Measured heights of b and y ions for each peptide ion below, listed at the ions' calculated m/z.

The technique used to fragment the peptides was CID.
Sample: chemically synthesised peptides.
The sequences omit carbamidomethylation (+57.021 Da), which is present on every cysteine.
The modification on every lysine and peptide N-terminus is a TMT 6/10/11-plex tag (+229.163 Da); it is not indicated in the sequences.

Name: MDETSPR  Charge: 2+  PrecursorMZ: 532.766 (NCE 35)
175.119 11 y1
230.629 14 y4^2
272.172 11 y2
359.204 5 y3
361.211 9 b1
460.251 67 y4
476.238 100 b2
589.294 75 y5
605.280 59 b3
704.321 12 y6
706.328 15 b4
793.360 44 b5
890.413 11 b6

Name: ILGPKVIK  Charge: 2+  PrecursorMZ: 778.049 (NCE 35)
343.254 46 b1
376.276 35 y1
456.338 43 b2
473.347 1 y4^2
484.339 4 b5^2
489.360 23 y2
513.360 24 b3
521.873 29 y5^2
533.873 15 b6^2
550.384 57 y6^2
588.428 13 y3
590.415 26 b7^2
606.926 91 y7^2
945.686 6 y4
967.670 11 b5
1042.739 39 y5
1066.739 26 b6
1099.760 100 y6
1179.823 31 b7
1212.844 65 y7

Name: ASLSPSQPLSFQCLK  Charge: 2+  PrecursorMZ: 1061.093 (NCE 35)
301.207 2 b1
376.276 8 y1
388.239 13 b2
489.360 5 y2
501.323 22 b3
588.355 44 b4
611.347 1 y8^2
649.390 12 y3
767.418 2 y11^2
772.440 9 b6
777.449 14 y4
810.935 2 y12^2
900.499 49 b7
924.517 17 y5
997.552 2 b8
1011.549 29 y6
1110.636 13 b9
1124.634 5 y7
1197.668 8 b10
1221.686 100 y8
1344.736 4 b11
1349.745 6 y9
1436.777 7 y10
1472.795 7 b12
1533.830 77 y11
1620.862 24 y12
1632.825 4 b13
1733.946 5 y13
1745.909 7 b14
1820.978 7 y14

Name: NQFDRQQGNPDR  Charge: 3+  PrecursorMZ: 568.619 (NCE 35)
175.119 8 y1
344.213 1 b1
387.199 3 y3
445.738 7 b5^2
472.272 4 b2
485.744 24 y8^2
501.242 2 y4
509.767 1 b6^2
558.263 3 y5
573.796 1 b7^2
602.307 2 b8^2
616.792 1 y10^2
619.340 2 b3
659.328 10 b9^2
680.821 1 y11^2
686.322 2 y6
707.855 2 b10^2
734.367 14 b4
765.368 100 b11^2
814.380 3 y7

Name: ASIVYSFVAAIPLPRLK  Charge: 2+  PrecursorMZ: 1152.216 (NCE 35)
376.276 3 y1
388.239 5 b2
489.360 2 y2
501.323 12 b3
568.889 1 y8^2
600.392 21 b4
742.514 12 y4
763.455 15 b5
850.487 18 b6
852.524 3 y13^2
855.598 2 y5
952.651 100 y6
958.600 1 y15^2
964.582 3 b16^2
997.556 24 b7
1002.116 4 y16^2
1065.735 26 y7
1096.624 36 b8
1136.772 24 y8
1167.661 24 b9
1207.809 34 y9
1238.698 43 b10
1306.877 19 y10
1351.782 37 b11
1448.835 1 b12
1453.946 13 y11
1540.978 24 y12
1561.919 4 b13
1704.041 27 y13
1803.109 14 y14
1916.193 3 y15
1928.157 4 b16

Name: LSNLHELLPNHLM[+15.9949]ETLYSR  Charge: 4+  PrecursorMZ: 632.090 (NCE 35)
262.151 2 y2
343.254 6 b1
384.698 8 y6^2
389.194 3 y9^3
397.740 38 b5^2
425.214 9 y3
427.208 2 y10^3
430.286 4 b2
458.216 4 y7^2
459.559 3 y11^3
462.261 100 b6^2
497.254 3 y12^3
499.951 31 b11^3
514.758 13 y8^2
518.803 53 b7^2
534.948 4 y13^3
537.645 13 b12^3
538.298 23 y4
544.329 34 b3
575.345 69 b8^2
583.287 23 y9^2
586.657 29 b13^3
623.871 30 b9^2
639.346 16 y5
640.309 8 y10^2
657.413 94 b4
661.344 7 y16^3
663.354 11 b15^3
680.893 61 b10^2
688.835 99 y11^2
699.358 7 y17^3
701.049 7 b16^3
728.369 8 y18^3
745.377 37 y12^2
749.422 31 b11^2
755.403 3 b17^3
768.389 38 y6
784.414 10 b18^3
794.472 9 b5
801.919 47 y13^2
805.964 4 b12^2
866.440 59 y14^2
879.482 3 b13^2
915.424 38 y7
923.515 2 b6
934.970 6 y15^2
944.003 1 b14^2
994.527 1 b15^2
1028.508 10 y8
1036.599 3 b7
1051.069 1 b16^2
1149.683 8 b8
1165.567 2 y9
1360.779 1 b10
1376.663 2 y11

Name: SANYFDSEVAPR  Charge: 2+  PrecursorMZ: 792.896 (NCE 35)
272.172 3 y2
317.202 4 b1
343.209 3 y3
388.239 4 b2
442.277 25 y4
502.282 8 b3
571.320 2 y5
658.352 100 y6
665.346 13 b4
773.379 6 y7
812.414 7 b5
920.447 9 y8
927.441 97 b6
1014.473 4 b7
1083.510 9 y9
1143.516 28 b8
1197.553 9 y10
1242.584 12 b9
1268.591 10 y11
1313.621 16 b10
1410.674 3 b11

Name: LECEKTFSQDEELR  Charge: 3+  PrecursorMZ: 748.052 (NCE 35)
288.203 24 y2
331.161 1 y5^2
343.254 10 b1
417.246 13 y3
472.297 15 b2
546.288 73 y4
559.818 25 b5^2
610.341 20 b6^2
632.328 7 b3
661.315 8 y5
683.876 29 b7^2
727.392 40 b8^2
741.393 18 y10^2
761.370 15 b4
789.374 4 y6
791.421 16 b9^2
805.915 6 y11^2
848.934 100 b10^2
876.406 37 y7
885.930 25 y12^2
913.456 48 b11^2
950.451 31 y13^2
977.977 77 b12^2
1023.474 11 y8
1034.519 65 b13^2
1118.628 1 b5
1124.522 7 y9